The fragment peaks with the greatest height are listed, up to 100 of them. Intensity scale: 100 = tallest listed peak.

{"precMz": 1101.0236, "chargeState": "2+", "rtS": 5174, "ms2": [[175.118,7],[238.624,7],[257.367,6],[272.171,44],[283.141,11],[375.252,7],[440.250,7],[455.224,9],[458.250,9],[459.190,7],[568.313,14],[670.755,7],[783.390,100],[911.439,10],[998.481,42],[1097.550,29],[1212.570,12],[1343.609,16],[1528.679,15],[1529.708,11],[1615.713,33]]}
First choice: ATQATLSNAMDVSQPNNWPR - 0.99
Modifications: none; Monoisotopic mass: 2200.0331 Da; Explained intensity: 87%; Protein: Threonine synthase (thrC, P00934); Protein's organism: Escherichia coli; Observed mass: 2200.033 Da; Stretches of unproven order: A1-L6, N8-A9, P15-N17
Annotation: {"175.118": "y1", "272.171": "y2", "283.141": "b3-H2O", "455.224": "b5-H2O", "458.250": "y3", "568.313": "b6-H2O", "783.390": "y6", "911.439": "y7", "998.481": "y8", "1097.550": "y9", "1212.570": "y10", "1343.609": "y11", "1528.679": "y13", "1615.713": "y14"}

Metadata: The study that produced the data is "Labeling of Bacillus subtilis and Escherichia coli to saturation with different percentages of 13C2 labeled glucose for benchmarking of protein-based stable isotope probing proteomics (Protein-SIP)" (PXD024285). The study's record names Escherichia coli and Bacillus subtilis subsp. subtilis 6051-HGW. Sample conditions: strain: K12; material: cells; medium: M9 minimal medium with glucose; treatment: glucose-2-13C labeling; dose: 0% 13C2 glucose (natural abundance). Proteolytic enzyme: trypsin. For these measurements the instrument was Q Exactive Plus and fragmentation was done by HCD.